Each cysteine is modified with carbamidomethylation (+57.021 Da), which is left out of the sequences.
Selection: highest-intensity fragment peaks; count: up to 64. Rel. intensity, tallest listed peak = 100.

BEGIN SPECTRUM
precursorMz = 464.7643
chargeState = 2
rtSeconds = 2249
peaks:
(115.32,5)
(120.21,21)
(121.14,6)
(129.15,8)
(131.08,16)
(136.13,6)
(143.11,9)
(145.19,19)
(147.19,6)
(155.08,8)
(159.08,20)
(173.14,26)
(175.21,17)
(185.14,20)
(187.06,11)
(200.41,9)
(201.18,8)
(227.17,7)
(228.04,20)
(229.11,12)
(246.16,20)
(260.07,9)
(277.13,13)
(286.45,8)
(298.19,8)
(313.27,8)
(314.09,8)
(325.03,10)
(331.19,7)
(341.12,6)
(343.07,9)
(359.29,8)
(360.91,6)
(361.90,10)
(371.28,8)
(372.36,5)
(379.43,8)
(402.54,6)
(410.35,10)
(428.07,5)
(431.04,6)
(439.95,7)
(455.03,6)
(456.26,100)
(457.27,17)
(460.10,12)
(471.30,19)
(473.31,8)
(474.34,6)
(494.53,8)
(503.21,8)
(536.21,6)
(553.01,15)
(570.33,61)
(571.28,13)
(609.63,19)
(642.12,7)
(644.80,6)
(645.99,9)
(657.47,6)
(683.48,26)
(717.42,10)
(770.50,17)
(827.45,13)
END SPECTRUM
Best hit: TGSLNPLAR
ID confidence: firm
Mods: none | Intensity explained: 29% | Backbone bonds with an ion: 6 of 8 | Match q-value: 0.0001 | Protein: DNA ligase (ligA, A9VWA4) | Protein positions: 349-357 | Protein's organism: Methylorubrum extorquens | Order not shown by the fragments: P6-A8
Peak annotations: 175.21 is y1 +R; 570.33 is y5; 683.48 is y6 +L; 770.50 is y7 +S; 827.45 is y8 +G; 159.08 is b2 +TG; 473.31 is b5 +SLN; 228.04 is b3-H2O; 131.08 is a2; 331.19 is a4; 246.16 is b3 or y2; 571.28 is y5 iso1

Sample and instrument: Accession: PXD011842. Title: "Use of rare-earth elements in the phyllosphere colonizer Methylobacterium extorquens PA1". Organism: Methylorubrum extorquens PA1. Sample details: strain: PA1; material: bacterial cells. Proteins were proteolysed with trypsin. The spectra come from Orbitrap Fusion, and fragmentation was by HCD. MS2 resolution: low (0.5 m/z tolerance).